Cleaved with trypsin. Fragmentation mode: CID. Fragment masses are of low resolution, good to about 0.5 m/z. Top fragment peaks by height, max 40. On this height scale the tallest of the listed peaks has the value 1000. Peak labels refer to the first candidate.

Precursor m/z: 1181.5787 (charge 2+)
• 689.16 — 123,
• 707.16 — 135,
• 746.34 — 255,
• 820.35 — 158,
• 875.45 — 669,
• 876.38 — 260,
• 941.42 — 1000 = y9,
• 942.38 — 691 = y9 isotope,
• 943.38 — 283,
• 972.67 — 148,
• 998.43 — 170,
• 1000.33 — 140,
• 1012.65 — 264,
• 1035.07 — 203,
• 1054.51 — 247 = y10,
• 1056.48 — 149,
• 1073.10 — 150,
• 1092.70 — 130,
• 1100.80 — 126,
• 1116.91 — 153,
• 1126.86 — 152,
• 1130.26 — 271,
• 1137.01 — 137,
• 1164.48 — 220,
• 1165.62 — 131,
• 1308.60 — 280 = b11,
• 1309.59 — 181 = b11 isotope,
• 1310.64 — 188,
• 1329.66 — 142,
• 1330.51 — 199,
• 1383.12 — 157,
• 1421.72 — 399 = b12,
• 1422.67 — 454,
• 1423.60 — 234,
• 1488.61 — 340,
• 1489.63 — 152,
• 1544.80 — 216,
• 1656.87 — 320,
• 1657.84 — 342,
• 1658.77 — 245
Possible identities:
#1 (cam)-SLESFLDC(cam)SLVLPPTDAPSEK | speculative, 35%
Measured neutral mass: 2361.143 Da